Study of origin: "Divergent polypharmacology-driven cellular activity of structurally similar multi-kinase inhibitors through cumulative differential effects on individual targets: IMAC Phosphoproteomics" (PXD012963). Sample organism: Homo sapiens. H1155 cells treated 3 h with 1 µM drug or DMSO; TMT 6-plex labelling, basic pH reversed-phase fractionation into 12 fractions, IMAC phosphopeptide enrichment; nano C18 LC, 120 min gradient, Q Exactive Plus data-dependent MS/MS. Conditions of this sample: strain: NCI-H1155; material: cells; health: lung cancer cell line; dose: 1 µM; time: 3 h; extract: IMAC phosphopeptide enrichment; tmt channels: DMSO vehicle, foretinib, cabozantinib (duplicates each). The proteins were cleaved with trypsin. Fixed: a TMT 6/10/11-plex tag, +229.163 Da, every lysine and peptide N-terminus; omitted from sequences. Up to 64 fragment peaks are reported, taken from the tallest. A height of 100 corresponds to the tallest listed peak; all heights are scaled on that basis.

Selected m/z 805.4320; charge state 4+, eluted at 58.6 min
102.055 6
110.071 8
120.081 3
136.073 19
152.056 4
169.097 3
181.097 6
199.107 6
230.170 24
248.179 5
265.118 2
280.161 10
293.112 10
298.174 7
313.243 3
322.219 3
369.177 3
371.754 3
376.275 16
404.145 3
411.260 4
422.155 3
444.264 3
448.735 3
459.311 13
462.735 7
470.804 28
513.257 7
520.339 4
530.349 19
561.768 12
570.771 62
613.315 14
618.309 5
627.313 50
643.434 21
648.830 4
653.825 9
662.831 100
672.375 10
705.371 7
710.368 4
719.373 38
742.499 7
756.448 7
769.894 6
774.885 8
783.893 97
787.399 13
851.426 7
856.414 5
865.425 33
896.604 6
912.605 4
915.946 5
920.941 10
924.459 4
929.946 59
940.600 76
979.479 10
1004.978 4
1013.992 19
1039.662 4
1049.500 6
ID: VDIDDHTDLAIEYEVSAVPTVLAM[Oxidation]K (very high, 99%)
Chemical formula: C137[13C]8H234N30[15N]2O47S; Calculated monoisotopic mass: 3217.6834 Da; Precursor mass error: +4.8 ppm; Matched intensity: 86%; Protein: Thioredoxin, mitochondrial (TXN2, Q99757); Protein positions: 116-140; Measured neutral mass: 3217.699 Da; Order not shown by the fragments: V1-D2, I3-D4, S16-M24
Fragment ions: E immonium at 102.055, H immonium at 110.071, Y immonium at 136.073, internal-PT-18 at 181.097, internal-PT at 199.107, intact tag at 230.170, internal-EY-28 at 265.118, internal-EY at 293.112, internal-VPT at 298.174, y1 at 376.275, internal-EYE-18 at 404.145, internal-PTVL at 411.260, internal-EYE at 422.155, b2 at 444.264, y2-64 at 459.311, b6^2 at 462.735, b7^2 at 513.257, y3-64 at 530.349, b8-18^2 at 561.768, b8^2 at 570.771, b9-18^2 at 618.309, b9^2 at 627.313, y4-64 at 643.434, b10-18^2 at 653.825, b10^2 at 662.831, b4 at 672.375, b11-18^2 at 710.368, b11^2 at 719.373, y5-64 at 742.499, b12-18^2 at 774.885, b12^2 at 783.893, b5 at 787.399, b13-18^2 at 856.414, b13^2 at 865.425, b14-18^2 at 920.941, b6 at 924.459, b14^2 at 929.946, y7-64 at 940.600, b15^2 at 979.479, b16-18^2 at 1013.992, y8-64 at 1039.662, b17-18^2 at 1049.500